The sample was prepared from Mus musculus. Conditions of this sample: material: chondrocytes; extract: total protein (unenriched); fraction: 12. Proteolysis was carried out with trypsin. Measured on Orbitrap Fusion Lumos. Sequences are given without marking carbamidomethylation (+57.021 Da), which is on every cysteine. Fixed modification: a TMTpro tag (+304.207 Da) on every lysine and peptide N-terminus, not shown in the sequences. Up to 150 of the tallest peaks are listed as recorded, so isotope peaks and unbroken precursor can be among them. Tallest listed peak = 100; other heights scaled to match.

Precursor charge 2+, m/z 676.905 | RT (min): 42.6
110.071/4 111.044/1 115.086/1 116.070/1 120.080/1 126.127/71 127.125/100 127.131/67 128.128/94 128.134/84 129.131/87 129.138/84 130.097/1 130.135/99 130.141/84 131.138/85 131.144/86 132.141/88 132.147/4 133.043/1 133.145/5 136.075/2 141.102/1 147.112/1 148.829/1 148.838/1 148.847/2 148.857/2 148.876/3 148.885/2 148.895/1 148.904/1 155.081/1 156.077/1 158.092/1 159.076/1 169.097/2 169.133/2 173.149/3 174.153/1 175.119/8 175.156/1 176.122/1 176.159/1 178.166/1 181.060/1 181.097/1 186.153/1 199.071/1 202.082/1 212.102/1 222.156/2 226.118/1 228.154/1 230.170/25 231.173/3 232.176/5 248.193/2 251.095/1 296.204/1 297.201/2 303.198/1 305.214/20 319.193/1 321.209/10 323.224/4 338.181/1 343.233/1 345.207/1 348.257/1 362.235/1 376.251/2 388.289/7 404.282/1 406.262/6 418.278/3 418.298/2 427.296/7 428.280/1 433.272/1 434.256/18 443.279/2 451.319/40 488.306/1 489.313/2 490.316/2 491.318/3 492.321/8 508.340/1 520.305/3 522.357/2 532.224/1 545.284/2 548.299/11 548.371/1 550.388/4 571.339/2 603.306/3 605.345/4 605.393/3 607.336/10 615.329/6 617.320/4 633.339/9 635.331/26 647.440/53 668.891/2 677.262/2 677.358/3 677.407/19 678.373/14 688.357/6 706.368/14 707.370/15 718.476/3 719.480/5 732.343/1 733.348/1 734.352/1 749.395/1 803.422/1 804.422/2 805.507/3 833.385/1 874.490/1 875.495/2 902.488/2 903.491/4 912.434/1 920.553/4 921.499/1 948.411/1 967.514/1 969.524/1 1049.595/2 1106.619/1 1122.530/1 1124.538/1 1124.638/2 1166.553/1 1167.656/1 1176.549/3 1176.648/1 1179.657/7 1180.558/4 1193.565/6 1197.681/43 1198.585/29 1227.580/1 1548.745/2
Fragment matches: 126.127 is reporter ion, 127.125 is reporter ion, 127.131 is reporter ion, 128.128 is reporter ion, 128.134 is reporter ion, 129.131 is reporter ion, 129.138 is reporter ion, 130.135 is reporter ion, 130.141 is reporter ion, 131.138 is reporter ion, 131.144 is reporter ion, 132.141 is reporter ion, 132.147 is reporter ion, 133.145 is reporter ion, 305.214 is whole tag, 406.262 is a1, 434.256 is b1, 451.319 is y1, 520.305 is a2, 548.299 is b2, 550.388 is y2, 607.336 is a3, 617.320 is b3-18, 635.331 is b3, 647.440 is y3, 678.373 is a4, 688.357 is b4-18, 706.368 is b4, 718.476 is y4, 803.422 is b5, 805.507 is y5, 874.490 is a6, 902.488 is b6
Best hit: ENSAPVK
Confidence: 0.99
Modifications: only the fixed ones | Chemical formula: C47[13C]14H103N11[15N]4O18 | Calculated monoisotopic mass: 1351.7957 Da | Bonds covered: 6 of 6 | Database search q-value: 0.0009 | Protein's organism: Mus musculus | Observed mass: 1351.795 Da | Stretches of unproven order: none